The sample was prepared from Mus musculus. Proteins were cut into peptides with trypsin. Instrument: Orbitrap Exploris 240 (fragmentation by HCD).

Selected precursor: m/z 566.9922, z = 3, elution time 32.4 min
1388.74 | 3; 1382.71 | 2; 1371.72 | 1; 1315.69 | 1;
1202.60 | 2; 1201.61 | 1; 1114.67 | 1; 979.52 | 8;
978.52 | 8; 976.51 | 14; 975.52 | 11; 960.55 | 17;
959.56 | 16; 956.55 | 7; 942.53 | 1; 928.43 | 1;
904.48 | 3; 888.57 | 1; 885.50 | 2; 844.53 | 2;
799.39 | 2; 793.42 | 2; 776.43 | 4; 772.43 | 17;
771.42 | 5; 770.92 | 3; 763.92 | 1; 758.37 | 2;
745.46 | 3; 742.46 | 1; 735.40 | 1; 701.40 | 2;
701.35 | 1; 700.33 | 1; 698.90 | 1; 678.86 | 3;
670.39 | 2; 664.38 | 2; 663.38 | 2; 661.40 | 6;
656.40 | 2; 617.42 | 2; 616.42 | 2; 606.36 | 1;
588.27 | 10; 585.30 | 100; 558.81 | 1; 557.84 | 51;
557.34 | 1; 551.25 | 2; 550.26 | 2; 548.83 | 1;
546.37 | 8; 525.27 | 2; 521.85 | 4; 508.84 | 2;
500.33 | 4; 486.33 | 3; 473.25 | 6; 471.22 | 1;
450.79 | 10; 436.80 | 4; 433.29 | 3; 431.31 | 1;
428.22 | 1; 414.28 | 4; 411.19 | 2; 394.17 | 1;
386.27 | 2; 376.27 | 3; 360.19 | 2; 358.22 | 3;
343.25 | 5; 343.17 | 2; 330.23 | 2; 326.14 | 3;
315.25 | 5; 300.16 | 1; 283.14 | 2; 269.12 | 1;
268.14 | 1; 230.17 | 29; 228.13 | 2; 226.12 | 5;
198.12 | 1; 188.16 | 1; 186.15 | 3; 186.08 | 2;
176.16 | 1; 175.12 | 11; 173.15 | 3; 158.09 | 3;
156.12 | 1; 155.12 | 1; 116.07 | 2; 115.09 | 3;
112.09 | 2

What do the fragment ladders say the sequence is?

The precursor m/z of 566.9922 at charge 3+ translates to a neutral mass of 1697.955 Da.

y ladder as read from the C-terminus, with water plus a proton (19.018) as the base:
y1 175.12: +156.10 = R
y3 360.19: +185.07 = a gap that fits A + N, or G + Q (order open)
y5 585.30: +225.11 = a gap that fits P + Q (order open)
y6 700.33: +115.03 = D
y7 799.39: +99.06 = V
y8 928.43: +129.04 = E
Last y ion to whole peptide (MH+): 770.53 = unidentified residues

Beginning at a proton (1.007), read the b ions from the N-terminus:
b1 343.25: +342.24 = L/I with the terminal +229.16
b2 414.28: +71.03 = A
b ion 1114.67: +700.39 = unidentified residues

From b 414.28, y 928.43 and the neutral mass: 357.26 = K(+229.16)

Reading, N- to C-terminus: [TMT6plex]-LAK[TMT6plex]EVD{225.11}{185.07}R (unresolved stretches are given as masses). Any L could be I.

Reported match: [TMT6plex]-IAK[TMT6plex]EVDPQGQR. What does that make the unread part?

PQ accounts for the 225.11 gap (calc. 225.111).
GQ accounts for the 185.07 gap (calc. 185.080).
Total: 1697.983 Da calculated, 1697.955 Da from the precursor.

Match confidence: secure
Ions assigned: 585.30 y5; 557.84 b6^2; 230.17 intact tag; 175.12 y1; 450.79 b4^2; 343.25 b1; 226.12 internal PQ; 315.25 a1; 500.33 b5^2; 414.28 b2; 678.86 y10^2; 158.09 y1-17; 360.19 y3; 112.09 imm. R-17; 386.27 b3^2; 411.19 internal PQGQ; 283.14 internal PQG; 186.08 internal QG; 670.39 b8^2; 799.39 y7; 343.17 y3-17; 700.33 y6; 198.12 internal PQ-28; 1114.67 b6; 548.83 b6-18^2; 606.36 b7^2; 698.90 b9^2; 471.22 y4-17; 928.43 y8